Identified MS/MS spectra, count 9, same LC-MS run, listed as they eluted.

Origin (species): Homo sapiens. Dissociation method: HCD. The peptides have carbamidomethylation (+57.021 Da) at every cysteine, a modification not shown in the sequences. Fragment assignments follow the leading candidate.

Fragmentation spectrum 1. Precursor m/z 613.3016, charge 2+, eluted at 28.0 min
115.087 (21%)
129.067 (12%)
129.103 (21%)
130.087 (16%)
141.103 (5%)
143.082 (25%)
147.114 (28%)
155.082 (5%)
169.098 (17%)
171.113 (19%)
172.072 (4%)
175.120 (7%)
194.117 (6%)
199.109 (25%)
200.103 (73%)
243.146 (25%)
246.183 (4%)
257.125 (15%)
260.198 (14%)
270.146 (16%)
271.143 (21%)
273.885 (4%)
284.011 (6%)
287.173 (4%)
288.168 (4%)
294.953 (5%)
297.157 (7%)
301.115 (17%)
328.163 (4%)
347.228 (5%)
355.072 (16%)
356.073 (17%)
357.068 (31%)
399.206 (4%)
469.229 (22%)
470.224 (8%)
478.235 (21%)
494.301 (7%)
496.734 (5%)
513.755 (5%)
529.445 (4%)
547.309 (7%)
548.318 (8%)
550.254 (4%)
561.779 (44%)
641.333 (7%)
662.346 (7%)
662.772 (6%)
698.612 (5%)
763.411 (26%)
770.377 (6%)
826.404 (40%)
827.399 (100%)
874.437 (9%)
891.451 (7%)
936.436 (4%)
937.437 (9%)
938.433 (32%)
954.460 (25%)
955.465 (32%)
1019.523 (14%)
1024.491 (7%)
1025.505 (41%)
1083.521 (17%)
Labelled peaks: {"147.11": "y1 +K", "246.18": "y2 +V", "347.23": "y3 +T", "494.30": "y4 +F", "641.33": "y5 +M(ox)", "770.38": "y6 +E", "827.40": "y7 +G", "955.47": "y8 +Q", "478.24": "y8^2", "513.76": "y9^2 +A", "1083.52": "y10 +G", "143.08": "b2 +AA", "200.10": "b3 +G", "271.14": "b4 +A", "399.21": "b5 +Q", "129.10": "y1-H2O", "130.09": "y1-NH3", "937.44": "y8-H2O", "938.43": "y8-NH3", "469.23": "y8-H2O^2", "1019.52": "y10-CH4SO", "115.09": "a2", "243.15": "a4", "129.07": "internal AG", "257.13": "internal GAQ", "328.16": "internal AGAQ"}
Match: AAGAQGEM(ox)FTVK, 99%
Modifications: oxidation on M8
Chemical formula: C52H84N14O18S
Taxon: Homo sapiens
Neutral mass: 1224.589 Da

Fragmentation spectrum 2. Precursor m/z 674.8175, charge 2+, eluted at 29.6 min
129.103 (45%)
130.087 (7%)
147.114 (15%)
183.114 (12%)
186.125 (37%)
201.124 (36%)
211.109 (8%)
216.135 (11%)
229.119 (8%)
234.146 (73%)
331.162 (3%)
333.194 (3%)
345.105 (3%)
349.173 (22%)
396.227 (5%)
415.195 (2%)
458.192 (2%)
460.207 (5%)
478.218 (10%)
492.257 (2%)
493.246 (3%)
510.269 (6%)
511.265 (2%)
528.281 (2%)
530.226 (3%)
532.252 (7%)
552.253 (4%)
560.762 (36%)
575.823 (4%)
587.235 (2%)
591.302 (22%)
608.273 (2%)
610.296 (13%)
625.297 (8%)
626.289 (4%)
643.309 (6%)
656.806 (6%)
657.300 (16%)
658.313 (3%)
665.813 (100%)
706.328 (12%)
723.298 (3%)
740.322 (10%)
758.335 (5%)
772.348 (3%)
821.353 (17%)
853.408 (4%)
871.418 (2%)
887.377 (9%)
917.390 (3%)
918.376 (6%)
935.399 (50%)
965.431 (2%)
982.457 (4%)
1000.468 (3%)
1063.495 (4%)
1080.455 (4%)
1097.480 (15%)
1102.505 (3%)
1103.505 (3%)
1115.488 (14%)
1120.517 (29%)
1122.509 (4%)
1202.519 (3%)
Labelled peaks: {"147.11": "y1 +K", "234.15": "y2 +S", "349.17": "y3 +D", "478.22": "y4 +E", "591.30": "y5 +L", "706.33": "y6 +D", "821.35": "y7 +D", "935.40": "y8 +N", "1063.50": "y9 +K", "532.25": "y9^2", "1120.52": "y10 +G", "560.76": "y10^2", "610.30": "y11^2 +V", "229.12": "b2 +EV", "528.28": "b5 +GKN", "643.31": "b6 +D", "758.34": "b7 +D", "871.42": "b8 +L", "1000.47": "b9 +E", "1115.49": "b10 +D", "1202.52": "b11 +S", "129.10": "y1-H2O", "130.09": "y1-NH3", "216.14": "y2-H2O", "331.16": "y3-H2O", "460.21": "y4-H2O", "917.39": "y8-H2O", "918.38": "y8-NH3", "1102.51": "y10-H2O", "552.25": "y10-NH3^2", "211.11": "b2-H2O", "396.23": "b4-H2O", "510.27": "b5-H2O", "625.30": "b6-H2O", "740.32": "b7-H2O", "853.41": "b8-H2O", "982.46": "b9-H2O", "1097.48": "b10-H2O", "201.12": "a2", "665.81": "prec-H2O^2", "186.13": "internal GK", "345.11": "internal NDD", "415.20": "internal GKND", "458.19": "internal NDDL", "1103.51": "y10-H2O 13C"}
Match: EVGKNDDLEDSK, 99%
Modifications: none
Chemical formula: C54H89N15O25
Taxon: Homo sapiens
Neutral mass: 1347.620 Da

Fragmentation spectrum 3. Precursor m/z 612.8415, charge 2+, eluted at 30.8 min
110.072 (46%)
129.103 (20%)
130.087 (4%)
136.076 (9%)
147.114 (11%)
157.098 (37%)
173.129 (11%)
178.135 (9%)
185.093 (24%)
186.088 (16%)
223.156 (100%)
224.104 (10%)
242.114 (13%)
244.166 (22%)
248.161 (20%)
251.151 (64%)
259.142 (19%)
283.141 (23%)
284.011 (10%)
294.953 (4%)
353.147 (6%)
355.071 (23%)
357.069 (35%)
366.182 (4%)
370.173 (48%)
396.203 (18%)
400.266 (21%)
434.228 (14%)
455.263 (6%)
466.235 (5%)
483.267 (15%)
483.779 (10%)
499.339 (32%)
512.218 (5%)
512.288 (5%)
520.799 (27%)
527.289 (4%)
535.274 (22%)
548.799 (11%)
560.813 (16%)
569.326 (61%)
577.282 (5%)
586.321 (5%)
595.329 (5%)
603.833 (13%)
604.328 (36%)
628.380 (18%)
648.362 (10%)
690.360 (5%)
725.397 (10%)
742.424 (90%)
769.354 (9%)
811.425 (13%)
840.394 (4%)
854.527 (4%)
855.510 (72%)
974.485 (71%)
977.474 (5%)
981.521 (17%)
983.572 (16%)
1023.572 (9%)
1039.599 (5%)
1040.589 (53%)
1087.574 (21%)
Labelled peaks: {"147.11": "y1 +K", "244.17": "y2 +P", "400.27": "y3 +R", "499.34": "y4 +V", "628.38": "y5 +Q(deam)", "742.42": "y6 +N", "855.51": "y7 +I", "983.57": "y8 +Q", "1040.59": "y9 +G", "520.80": "y9^2", "569.33": "y10^2 +P", "185.09": "b2 +SP", "242.11": "b3 +G", "370.17": "b4 +Q", "981.52": "b9", "129.10": "y1-H2O", "130.09": "y1-NH3", "725.40": "y6-NH3", "483.78": "y8-NH3^2", "1023.57": "y9-NH3", "512.29": "y9-NH3^2", "560.81": "y10-NH3^2", "224.10": "b3-H2O", "353.15": "b4-NH3", "466.24": "b5-NH3", "157.10": "a2", "603.83": "prec-H2O^2", "604.33": "prec-NH3^2", "186.09": "internal GQ", "283.14": "internal PGQ"}
Match: SPGQINQ(deam)VRPK, 98%
Modifications: deamidation on Q7
Chemical formula: C52H89N17O17
Taxon: Homo sapiens
Neutral mass: 1223.668 Da

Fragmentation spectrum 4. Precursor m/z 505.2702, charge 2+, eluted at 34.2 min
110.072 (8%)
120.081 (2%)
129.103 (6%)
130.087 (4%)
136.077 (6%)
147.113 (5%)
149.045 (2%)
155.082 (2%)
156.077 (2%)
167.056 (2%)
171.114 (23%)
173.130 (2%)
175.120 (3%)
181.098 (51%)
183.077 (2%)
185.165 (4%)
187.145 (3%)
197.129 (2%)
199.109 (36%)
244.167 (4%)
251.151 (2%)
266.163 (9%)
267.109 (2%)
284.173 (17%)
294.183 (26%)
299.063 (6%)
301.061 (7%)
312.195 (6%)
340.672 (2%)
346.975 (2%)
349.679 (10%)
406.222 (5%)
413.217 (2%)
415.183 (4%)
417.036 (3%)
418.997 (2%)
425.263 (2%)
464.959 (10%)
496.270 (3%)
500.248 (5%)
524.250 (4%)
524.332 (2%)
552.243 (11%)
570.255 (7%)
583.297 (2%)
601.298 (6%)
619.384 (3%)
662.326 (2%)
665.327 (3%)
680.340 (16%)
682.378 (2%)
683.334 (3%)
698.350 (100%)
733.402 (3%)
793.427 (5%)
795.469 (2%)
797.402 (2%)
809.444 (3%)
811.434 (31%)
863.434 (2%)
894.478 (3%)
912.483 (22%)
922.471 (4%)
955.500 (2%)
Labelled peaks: {"147.11": "y1 +K", "284.17": "y2 +H", "413.22": "y3 +E", "500.25": "y4 +S", "601.30": "y5 +T", "698.35": "y6 +P", "349.68": "y6^2", "811.43": "y7 +L", "406.22": "y7^2", "912.48": "y8 +T", "199.11": "b2 +PT", "312.20": "b3 +L", "863.43": "b8", "129.10": "y1-H2O", "130.09": "y1-NH3", "266.16": "y2-H2O", "680.34": "y6-H2O", "340.67": "y6-H2O^2", "793.43": "y7-H2O", "894.48": "y8-H2O", "181.10": "b2-H2O", "294.18": "b3-H2O", "171.11": "a2", "496.27": "prec-H2O^2", "267.11": "internal EH", "415.18": "internal PTSE", "552.24": "internal PTSEH", "110.07": "imm(H)"}
Match: PTLPTSEHK, 99%
Modifications: none
Chemical formula: C44H72N12O15
Taxon: Homo sapiens
Neutral mass: 1008.526 Da

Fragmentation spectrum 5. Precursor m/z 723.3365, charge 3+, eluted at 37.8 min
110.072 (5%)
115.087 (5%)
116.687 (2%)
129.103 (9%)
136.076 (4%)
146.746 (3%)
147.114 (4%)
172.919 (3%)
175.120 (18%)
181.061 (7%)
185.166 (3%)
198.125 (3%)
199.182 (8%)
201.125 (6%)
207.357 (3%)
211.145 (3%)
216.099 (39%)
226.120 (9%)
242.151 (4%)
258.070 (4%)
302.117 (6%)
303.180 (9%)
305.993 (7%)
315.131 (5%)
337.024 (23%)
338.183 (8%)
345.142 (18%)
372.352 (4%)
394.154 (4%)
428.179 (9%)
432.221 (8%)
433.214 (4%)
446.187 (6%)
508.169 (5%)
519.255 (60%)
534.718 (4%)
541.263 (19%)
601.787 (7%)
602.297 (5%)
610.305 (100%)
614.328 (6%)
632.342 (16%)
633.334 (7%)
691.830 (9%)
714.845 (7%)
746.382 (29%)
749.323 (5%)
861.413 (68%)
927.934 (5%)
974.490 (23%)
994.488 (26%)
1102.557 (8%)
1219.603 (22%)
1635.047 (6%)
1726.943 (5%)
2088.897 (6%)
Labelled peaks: {"175.12": "y1 +R", "303.18": "y2 +Q", "432.22": "y3 +E", "519.26": "y4 +S", "632.34": "y5 +L", "746.38": "y6 +N", "861.41": "y7 +D", "974.49": "y8 +L", "1102.56": "y9 +Q", "216.10": "b2 +SQ", "345.14": "b3 +E", "446.19": "b4 +T", "614.33": "y5-H2O", "428.18": "b4-H2O", "541.26": "b5-H2O", "201.13": "internal IS", "242.15": "internal QL", "315.13": "internal GEQ"}
Match: SQETISSM(ox)GEQLDNLSEQR, 99%
Modifications: oxidation on M8
Chemical formula: C85H142N26O38S
Taxon: Homo sapiens
Neutral mass: 2166.988 Da

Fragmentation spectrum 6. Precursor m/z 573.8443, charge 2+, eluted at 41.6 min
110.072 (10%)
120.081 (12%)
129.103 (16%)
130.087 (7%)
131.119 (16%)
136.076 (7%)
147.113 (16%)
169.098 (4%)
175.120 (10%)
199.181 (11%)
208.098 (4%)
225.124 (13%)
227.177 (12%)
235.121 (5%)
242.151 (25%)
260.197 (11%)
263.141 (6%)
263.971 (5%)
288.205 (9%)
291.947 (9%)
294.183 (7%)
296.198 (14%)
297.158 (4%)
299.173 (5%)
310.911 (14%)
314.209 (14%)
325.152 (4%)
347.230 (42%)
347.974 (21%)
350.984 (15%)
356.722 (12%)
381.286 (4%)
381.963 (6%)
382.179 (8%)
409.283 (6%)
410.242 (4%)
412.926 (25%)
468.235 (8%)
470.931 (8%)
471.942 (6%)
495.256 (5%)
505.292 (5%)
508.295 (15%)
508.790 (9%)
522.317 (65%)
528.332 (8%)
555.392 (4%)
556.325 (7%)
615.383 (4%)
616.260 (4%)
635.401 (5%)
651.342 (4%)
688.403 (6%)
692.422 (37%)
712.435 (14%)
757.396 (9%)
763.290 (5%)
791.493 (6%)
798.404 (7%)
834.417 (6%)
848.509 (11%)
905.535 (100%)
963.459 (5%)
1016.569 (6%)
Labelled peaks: {"175.12": "y1 +R", "288.21": "y2 +I", "522.32": "y4 +PH", "635.40": "y5 +I", "692.42": "y6 +G", "791.49": "y7 +V", "848.51": "y8 +G", "905.54": "y9 +G", "242.15": "b2 +LQ", "299.17": "b3 +G", "505.29": "y4-NH3", "1016.57": "y10-NH3", "508.79": "y10-NH3^2", "225.12": "b2-NH3", "495.26": "b6-NH3", "235.12": "internal PH", "110.07": "imm(H)"}
Match: LQGGVGIPHIR, 99%
Modifications: none
Chemical formula: C51H87N17O13
Taxon: Homo sapiens
Neutral mass: 1145.674 Da

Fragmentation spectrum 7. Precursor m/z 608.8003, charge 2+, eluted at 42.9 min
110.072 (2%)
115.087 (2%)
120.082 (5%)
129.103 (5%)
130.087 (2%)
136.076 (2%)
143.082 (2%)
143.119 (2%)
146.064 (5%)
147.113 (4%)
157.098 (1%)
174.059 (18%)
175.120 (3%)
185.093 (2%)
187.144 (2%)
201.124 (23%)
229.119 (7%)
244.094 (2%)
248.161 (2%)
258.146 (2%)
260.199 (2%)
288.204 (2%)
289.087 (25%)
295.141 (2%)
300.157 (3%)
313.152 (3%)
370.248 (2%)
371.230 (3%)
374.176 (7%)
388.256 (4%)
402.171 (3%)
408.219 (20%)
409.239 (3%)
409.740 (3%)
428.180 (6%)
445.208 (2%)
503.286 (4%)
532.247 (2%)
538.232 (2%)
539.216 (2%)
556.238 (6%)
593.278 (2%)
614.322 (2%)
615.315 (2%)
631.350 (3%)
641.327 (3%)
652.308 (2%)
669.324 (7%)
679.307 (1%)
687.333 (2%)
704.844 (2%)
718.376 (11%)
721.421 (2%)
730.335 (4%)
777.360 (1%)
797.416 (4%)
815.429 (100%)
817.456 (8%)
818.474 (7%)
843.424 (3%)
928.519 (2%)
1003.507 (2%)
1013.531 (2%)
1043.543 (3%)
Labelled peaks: {"147.11": "y1 +K", "260.20": "y2 +L", "388.26": "y3 +Q", "503.29": "y4 +D", "631.35": "y5 +Q", "718.38": "y6 +S", "815.43": "y7 +P", "408.22": "y7^2", "928.52": "y8 +I", "1043.54": "y9 +D", "174.06": "b1 +(ac)-M", "289.09": "b2 +D", "402.17": "b3 +I", "129.10": "y1-H2O", "130.09": "y1-NH3", "370.25": "y3-H2O", "371.23": "y3-NH3", "614.32": "y5-NH3", "797.42": "y7-H2O", "146.06": "a1", "374.18": "a3", "157.10": "internal PS-CO", "185.09": "internal PS", "201.12": "internal DI-CO", "229.12": "internal DI", "244.09": "internal QD", "295.14": "internal PSQ-H2O", "313.15": "internal PSQ", "428.18": "internal PSQD", "556.24": "internal PSQDQ", "669.32": "internal PSQDQL"}
Match: (ac)-MDIPSQDQLK, 99%
Modifications: acetylation on the N-terminus
Chemical formula: C51H85N13O19S
Taxon: Homo sapiens
Neutral mass: 1215.586 Da

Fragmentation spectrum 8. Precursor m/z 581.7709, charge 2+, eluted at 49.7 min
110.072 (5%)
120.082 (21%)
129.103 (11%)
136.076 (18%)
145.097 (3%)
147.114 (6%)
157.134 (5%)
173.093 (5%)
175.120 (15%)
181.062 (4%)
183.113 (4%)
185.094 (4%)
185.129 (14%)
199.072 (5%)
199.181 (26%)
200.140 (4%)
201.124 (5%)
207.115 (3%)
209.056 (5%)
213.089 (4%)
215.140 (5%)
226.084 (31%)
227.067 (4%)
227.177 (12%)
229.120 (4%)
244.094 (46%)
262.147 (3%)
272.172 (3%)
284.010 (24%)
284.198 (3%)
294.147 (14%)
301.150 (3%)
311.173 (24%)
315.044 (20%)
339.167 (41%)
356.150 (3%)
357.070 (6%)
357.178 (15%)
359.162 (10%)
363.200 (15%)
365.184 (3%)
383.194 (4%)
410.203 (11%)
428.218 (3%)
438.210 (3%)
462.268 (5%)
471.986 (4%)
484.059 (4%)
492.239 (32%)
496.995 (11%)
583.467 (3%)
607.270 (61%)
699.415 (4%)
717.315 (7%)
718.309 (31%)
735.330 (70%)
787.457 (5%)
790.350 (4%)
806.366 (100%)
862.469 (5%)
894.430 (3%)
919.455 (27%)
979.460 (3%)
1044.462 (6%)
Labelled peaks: {"175.12": "y1 +R", "363.20": "y3 +TS", "492.24": "y4 +E", "607.27": "y5 +D", "735.33": "y6 +Q", "806.37": "y7 +A", "919.46": "y8 +L", "244.09": "b2 +EN", "357.18": "b3 +L", "428.22": "b4 +A", "717.32": "y6-H2O", "718.31": "y6-NH3", "359.16": "y6-H2O^2", "226.08": "b2-H2O", "227.07": "b2-NH3", "339.17": "b3-H2O", "410.20": "b4-H2O", "157.13": "internal LA-CO", "185.13": "internal LA"}
Match: ENLAQDETSR, 99%
Modifications: none
Chemical formula: C45H75N15O21
Taxon: Homo sapiens
Neutral mass: 1161.527 Da

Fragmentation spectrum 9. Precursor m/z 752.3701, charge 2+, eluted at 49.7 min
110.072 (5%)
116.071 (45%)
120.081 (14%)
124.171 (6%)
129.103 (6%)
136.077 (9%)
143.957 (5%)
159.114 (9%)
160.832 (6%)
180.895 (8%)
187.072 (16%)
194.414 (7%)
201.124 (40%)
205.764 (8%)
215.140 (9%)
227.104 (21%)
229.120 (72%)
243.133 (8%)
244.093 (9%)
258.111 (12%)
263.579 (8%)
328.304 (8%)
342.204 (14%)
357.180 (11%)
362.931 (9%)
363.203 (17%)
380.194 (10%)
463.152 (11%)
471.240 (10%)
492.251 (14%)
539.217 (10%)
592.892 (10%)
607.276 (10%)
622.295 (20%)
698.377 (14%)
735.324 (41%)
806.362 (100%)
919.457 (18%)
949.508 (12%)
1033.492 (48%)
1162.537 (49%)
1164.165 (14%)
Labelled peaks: {"363.20": "y3 +TSR", "607.28": "y5 +DE", "735.32": "y6 +Q", "806.36": "y7 +A", "919.46": "y8 +L", "1033.49": "y9 +N", "1162.54": "y10 +E", "229.12": "b2 +DL", "342.20": "b3 +I", "471.24": "b4 +E", "698.38": "b6 +NL", "201.12": "a2", "215.14": "internal IE-CO", "243.13": "internal IE", "244.09": "internal EN", "357.18": "internal IEN"}
Match: DLIENLAQDETSR, 99%
Modifications: none
Chemical formula: C61H102N18O26
Taxon: Homo sapiens
Neutral mass: 1502.726 Da